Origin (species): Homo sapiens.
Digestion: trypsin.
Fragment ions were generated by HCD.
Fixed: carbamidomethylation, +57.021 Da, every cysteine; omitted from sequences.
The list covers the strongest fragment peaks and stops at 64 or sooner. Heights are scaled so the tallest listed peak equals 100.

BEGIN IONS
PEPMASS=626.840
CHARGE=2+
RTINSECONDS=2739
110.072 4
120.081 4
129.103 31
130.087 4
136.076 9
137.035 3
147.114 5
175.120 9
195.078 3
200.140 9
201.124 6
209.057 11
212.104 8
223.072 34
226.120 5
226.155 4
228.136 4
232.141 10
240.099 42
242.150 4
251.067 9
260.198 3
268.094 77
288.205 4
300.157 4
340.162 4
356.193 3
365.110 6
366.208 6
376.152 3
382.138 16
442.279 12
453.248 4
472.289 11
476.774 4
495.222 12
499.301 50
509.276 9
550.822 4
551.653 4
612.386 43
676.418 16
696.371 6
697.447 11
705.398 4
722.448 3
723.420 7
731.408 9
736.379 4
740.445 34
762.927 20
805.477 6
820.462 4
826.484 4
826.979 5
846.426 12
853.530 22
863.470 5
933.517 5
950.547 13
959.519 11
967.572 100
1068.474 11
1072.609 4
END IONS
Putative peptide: (ac)-NENLQLGPLGR
Chance of being right: 99%
Bonds covered: 8 of 10
Protein's organism: Homo sapiens
Residues whose order the peaks leave open: N1-E2, P8-L9
Ions assigned: y1 (175.120), y2 (232.141), y4 (442.279), y5 (499.301), y6 (612.386), y7 (740.445), y8 (853.530), y9 (967.572), y7-NH3 (723.420), y9-NH3 (950.547), b2-H2O (268.094), b3-H2O (382.138), b4-H2O (495.222), internal-NL-CO (200.140), internal-NL (228.136), internal-LQ (242.150), internal-NLQ (356.193)